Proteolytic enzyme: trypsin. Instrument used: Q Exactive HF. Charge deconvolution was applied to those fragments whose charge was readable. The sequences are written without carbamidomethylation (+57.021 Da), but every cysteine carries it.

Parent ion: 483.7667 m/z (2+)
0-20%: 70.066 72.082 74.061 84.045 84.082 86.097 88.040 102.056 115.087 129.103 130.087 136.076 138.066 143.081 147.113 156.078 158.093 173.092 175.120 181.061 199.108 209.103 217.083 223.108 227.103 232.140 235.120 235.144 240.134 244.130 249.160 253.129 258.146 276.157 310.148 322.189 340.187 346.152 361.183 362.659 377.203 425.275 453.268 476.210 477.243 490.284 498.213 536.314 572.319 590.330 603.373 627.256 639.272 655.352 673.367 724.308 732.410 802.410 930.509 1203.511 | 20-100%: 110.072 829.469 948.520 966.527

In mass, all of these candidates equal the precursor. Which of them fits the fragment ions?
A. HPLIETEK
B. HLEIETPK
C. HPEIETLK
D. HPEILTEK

Choice D, HPEILTEK.

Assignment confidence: 0.99
Fragment matches: 70.066 imm P | 74.061 imm T | 84.045 imm E-H2O | 84.082 imm K-NH3 | 86.097 imm L/I | 102.056 imm E | 110.072 imm H | 129.103 y1-H2O | 130.087 y1-NH3 | 147.113 y1 | 199.108 internal PE-CO | 227.103 internal PE | 235.120 b2 | 258.146 y2-H2O | 276.157 y2 | 340.187 internal PEI | 346.152 b3-H2O | 377.203 y3 | 453.268 internal PEIL | 477.243 b4 | 490.284 y4 | 572.319 b5-H2O | 590.330 b5 | 603.373 y5 | 673.367 b6-H2O | 732.410 y6 | 802.410 b7-H2O | 829.469 y7 | 966.527 precursor